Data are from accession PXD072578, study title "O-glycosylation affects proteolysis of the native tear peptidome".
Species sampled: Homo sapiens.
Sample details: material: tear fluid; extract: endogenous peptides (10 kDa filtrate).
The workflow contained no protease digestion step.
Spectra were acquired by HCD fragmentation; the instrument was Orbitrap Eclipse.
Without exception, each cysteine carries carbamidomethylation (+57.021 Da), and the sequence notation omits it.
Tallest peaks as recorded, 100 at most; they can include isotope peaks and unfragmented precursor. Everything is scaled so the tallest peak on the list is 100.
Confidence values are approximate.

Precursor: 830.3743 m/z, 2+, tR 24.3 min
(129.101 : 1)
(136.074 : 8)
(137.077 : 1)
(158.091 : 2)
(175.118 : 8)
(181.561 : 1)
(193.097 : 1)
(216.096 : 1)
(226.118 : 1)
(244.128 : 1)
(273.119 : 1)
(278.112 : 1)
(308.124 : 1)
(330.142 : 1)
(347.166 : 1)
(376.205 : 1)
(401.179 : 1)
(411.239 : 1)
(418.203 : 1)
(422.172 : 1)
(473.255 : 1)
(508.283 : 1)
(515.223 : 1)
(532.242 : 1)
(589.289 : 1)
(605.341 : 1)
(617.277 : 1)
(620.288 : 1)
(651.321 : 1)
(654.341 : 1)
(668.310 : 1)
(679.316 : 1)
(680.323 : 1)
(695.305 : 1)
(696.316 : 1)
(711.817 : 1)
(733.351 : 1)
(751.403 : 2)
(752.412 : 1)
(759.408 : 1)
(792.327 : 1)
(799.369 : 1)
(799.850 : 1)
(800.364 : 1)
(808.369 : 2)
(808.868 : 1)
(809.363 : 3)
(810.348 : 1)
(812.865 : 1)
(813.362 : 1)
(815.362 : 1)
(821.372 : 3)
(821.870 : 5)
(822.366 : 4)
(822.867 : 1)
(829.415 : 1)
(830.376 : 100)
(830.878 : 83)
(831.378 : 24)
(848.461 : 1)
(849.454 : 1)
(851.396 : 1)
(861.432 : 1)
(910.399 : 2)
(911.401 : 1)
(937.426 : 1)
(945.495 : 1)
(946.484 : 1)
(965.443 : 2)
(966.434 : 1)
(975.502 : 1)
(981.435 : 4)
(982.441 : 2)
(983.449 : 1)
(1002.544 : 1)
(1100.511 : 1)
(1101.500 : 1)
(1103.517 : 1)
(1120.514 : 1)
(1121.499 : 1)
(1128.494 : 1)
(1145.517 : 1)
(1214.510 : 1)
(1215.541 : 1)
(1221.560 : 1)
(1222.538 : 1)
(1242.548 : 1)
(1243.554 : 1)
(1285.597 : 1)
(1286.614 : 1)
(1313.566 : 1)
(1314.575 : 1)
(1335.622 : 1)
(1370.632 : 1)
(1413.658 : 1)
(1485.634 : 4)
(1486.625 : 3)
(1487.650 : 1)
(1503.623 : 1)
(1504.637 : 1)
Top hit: SGYNTRATNYNAGDR
Probability correct: 0.99
Modifications: none | Molecular formula: C67H102N24O26 | Theoretical neutral mass: 1658.7397 Da | Error: -3.4 ppm | Intensity explained: 87% | Source protein: Lysozyme C (LYZ, P61626) | Residues: 54-68 | Order not shown by the fragments: S1-Y3, T5-R6
Ion assignments: 175.118 (y1), 347.166 (y3), 418.203 (y4), 532.242 (y5), 695.305 (y6), 809.363 (y7), 910.399 (y8), 981.435 (y9), 308.124 (b3), 422.172 (b4), 679.316 (b6), 851.396 (b8), 965.443 (b9), 1128.494 (b10), 1242.548 (b11), 1313.566 (b12), 1370.632 (b13), 1485.634 (b14), 158.091 (y1-NH3), 273.119 (y2-NH3), 330.142 (y3-NH3), 401.179 (y4-NH3), 515.223 (y5-NH3), 792.327 (y7-NH3), 1120.514 (y10-NH3), 1221.560 (y11-NH3), 1335.622 (y12-NH3), 668.310 (y12-NH3++), 651.321 (a6), 1100.511 (a10), 821.372 (precursor-H2O++), 821.870 (precursor-NH3++), 830.376 (precursor++), 216.096 (int NT), 278.112 (int YN), 136.074 (imm Y), 137.077 (imm Y 13C), 680.323 (b6 13C), 822.366 (precursor-NH3++ 13C), 822.867 (precursor-NH3++ 13C2), 830.878 (precursor++ 13C), 831.378 (precursor++ 13C2), 911.401 (y8 13C), 982.441 (y9 13C), 983.449 (y9 13C2), 1243.554 (b11 13C), 1314.575 (b12 13C), 1486.625 (b14 13C)